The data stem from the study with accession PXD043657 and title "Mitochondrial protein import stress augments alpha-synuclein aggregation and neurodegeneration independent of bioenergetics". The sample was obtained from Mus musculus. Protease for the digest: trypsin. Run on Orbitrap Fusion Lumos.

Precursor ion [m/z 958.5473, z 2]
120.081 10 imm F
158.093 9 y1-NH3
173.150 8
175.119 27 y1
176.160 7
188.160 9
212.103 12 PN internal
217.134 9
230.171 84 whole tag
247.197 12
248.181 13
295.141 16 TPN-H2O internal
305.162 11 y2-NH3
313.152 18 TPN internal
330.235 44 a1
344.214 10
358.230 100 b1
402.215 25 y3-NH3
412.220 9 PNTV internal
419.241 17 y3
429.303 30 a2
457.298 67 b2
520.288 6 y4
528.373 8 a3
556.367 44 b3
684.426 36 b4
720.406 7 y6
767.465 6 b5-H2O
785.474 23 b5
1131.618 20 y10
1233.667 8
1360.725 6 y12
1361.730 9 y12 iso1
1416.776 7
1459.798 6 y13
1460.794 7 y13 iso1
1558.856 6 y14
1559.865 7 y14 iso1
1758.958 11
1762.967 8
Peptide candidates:
#1 (tmt)-QVVQTPNTVLSTPFR	99%
Mods: a TMT 6/10/11-plex tag on the N-terminus
Chemical formula: C83[13C]4H143N22[15N]O25
Precursor error: +3.7 ppm
Bonds covered: 9 of 14
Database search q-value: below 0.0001
Observed mass: 1915.080 Da